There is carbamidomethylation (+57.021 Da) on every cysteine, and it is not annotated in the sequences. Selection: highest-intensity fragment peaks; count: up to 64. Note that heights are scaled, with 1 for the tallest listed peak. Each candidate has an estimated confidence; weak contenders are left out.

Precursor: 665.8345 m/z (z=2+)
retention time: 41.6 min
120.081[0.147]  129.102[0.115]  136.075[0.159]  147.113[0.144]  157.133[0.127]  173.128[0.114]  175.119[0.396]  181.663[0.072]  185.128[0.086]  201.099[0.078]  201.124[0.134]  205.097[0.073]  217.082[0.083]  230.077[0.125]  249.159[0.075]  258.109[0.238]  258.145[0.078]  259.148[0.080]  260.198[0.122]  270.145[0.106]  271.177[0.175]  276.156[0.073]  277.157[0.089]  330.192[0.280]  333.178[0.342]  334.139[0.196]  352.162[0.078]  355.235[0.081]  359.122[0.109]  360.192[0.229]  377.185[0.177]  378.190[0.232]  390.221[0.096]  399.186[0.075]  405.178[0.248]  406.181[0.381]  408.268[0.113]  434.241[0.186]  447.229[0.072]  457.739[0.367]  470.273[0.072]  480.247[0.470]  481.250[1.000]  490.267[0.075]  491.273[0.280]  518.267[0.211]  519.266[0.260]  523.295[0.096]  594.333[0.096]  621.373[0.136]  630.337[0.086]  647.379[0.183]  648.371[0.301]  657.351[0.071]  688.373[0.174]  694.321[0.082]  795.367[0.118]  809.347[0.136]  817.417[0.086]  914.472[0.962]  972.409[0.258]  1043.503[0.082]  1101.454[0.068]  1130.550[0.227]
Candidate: VTSEPEGLATGNR (99%)
Precursor mass error: +1.5 ppm
Explained intensity: 26%
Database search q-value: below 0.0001
Source protein: Putative glycosyltransferases (pimF, P9WMX5)
Organism: Mycobacterium tuberculosis
Observed mass: 1329.654 Da
Residues the ladder does not order: V1-T2, G7-L8, T10-N12
Fragment ions: 175.119 [y1]; 447.229 [y4]; 518.267 [y5]; 688.373 [y7]; 817.417 [y8]; 914.472 [y9]; 457.739 [y9^2]; 1043.503 [y10]; 1130.550 [y11]; 201.124 [b2]; 270.145 [b3-H2O]; 399.186 [b4-H2O]; 173.128 [a2]

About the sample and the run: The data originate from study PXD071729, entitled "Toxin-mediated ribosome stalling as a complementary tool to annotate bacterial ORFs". Sample species: Mycobacterium tuberculosis H37Rv. The digestion used trypsin. The spectra were recorded on Orbitrap Eclipse.